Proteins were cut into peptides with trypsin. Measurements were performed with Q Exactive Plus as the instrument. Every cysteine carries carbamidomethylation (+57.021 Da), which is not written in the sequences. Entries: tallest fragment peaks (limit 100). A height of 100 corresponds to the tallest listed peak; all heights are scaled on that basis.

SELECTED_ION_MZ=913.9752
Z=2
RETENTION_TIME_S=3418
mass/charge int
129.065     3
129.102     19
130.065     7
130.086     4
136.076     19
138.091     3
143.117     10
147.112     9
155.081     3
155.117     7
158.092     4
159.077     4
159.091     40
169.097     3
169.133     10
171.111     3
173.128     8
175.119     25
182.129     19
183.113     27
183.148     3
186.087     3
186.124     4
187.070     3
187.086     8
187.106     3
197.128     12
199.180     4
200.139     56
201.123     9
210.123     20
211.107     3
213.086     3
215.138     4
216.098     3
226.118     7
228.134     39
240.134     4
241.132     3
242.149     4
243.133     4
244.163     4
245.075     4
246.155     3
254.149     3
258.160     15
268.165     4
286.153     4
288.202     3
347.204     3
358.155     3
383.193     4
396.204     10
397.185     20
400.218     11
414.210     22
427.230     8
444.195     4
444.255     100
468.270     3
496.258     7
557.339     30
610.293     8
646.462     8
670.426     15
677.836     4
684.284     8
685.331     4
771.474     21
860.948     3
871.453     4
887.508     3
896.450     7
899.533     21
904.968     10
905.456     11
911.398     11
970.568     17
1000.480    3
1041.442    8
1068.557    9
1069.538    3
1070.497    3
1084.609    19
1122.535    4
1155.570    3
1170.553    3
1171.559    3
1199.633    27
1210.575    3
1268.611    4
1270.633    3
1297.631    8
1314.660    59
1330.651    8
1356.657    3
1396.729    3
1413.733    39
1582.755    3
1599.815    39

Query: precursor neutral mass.
The m/z less the proton mass (1.00728), all multiplied by 2, is 1825.936 Da.

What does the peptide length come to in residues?
16 residues in total.

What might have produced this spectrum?
1) QVWVDDNAQTLLPTAR, 0.99

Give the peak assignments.
158.09 y(1)-NH3 | 159.09 immonium W | 175.12 y(1) | 186.09 int(NA) | 197.13 int(TL-H2O) | 200.14 a(2) | 210.12 b(2)-H2O | 211.11 b(2)-NH3 | 215.14 int(TL) | 228.13 b(2) | 246.16 y(2) | 258.16 int(VW-CO) | 286.15 int(VW) | 347.20 y(3) | 396.20 b(3)-H2O | 397.19 b(3)-NH3 | 414.21 b(3) | 427.23 y(4)-NH3 | 444.26 y(4) | 496.26 b(4)-NH3 | 557.34 y(5) | 610.29 b(5)-H2O | 670.43 y(6) | 771.47 y(7) | 899.53 y(8) | 904.97 precursor-H2O 2+ | 905.46 precursor-NH3 2+ | 911.40 b(8)-NH3 | 970.57 y(9) | 1084.61 y(10) | 1199.63 y(11) | 1297.63 y(12)-NH3 | 1314.66 y(12) | 1413.73 y(13) | 1599.82 y(14)

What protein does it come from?
N-acetyltransferase domain-containing protein (PTTT1_LOCUS32691, A0A8J9TR79), residues 225 to 240.

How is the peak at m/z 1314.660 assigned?
m/z: 1314.660 | Ion: y(12) | Description: the last 12 residues (DDNAQTLLPTAR), charge 1+